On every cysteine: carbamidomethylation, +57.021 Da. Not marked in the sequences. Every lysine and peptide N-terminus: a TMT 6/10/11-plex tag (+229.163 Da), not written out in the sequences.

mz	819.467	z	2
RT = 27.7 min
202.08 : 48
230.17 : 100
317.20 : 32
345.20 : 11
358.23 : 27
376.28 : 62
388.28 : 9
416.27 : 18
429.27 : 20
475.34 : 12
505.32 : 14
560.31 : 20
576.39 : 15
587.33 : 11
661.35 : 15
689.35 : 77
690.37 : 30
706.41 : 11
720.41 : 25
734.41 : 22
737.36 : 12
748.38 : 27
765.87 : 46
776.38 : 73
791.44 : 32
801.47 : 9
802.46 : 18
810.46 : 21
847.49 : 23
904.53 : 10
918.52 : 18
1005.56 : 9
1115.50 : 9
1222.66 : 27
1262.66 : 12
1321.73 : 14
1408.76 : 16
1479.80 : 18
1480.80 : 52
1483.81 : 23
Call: SVGGGFIASQEK (99%)
Mods: only the fixed ones
Chemical formula: C67[13C]8H122N16[15N]2O22
Theoretical neutral mass: 1636.9190 Da
Matched intensity: 45%
Cleavages seen: 9 of 11
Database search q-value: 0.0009
Precursor neutral mass: 1636.919 Da
Specificity: one end was not made by the enzyme
Order not shown by the fragments: none
Peak assignments:
202.08 : 48 [?]
230.17 : 100 [whole tag]
317.20 : 32 [b1]
345.20 : 11 [?]
358.23 : 27 [?]
376.28 : 62 [y1]
388.28 : 9 [a2]
416.27 : 18 [b2]
429.27 : 20 [?]
475.34 : 12 [?]
505.32 : 14 [y2]
560.31 : 20 [?]
576.39 : 15 [?]
587.33 : 11 [b5]
661.35 : 15 [?]
689.35 : 77 [?]
690.37 : 30 [?]
706.41 : 11 [a6]
720.41 : 25 [y4]
734.41 : 22 [b6]
737.36 : 12 [?]
748.38 : 27 [?]
765.87 : 46 [?]
776.38 : 73 [?]
791.44 : 32 [y5]
801.47 : 9 [?]
802.46 : 18 [?]
810.46 : 21 [prec-H2O 2+]
847.49 : 23 [b7]
904.53 : 10 [y6]
918.52 : 18 [b8]
1005.56 : 9 [b9]
1115.50 : 9 [?]
1222.66 : 27 [y10]
1262.66 : 12 [b11]
1321.73 : 14 [y11]
1408.76 : 16 [?]
1479.80 : 18 [?]
1480.80 : 52 [?]
1483.81 : 23 [?]

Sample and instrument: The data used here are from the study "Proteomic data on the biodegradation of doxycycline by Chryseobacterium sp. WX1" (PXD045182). The biological source of the sample is Chryseobacterium sp. P567. Conditions of this sample: strain: WX1; material: cells; time: 24 h; medium: doxycycline degradation medium. Digestion: trypsin. Acquired on Orbitrap Exploris 480 with HCD.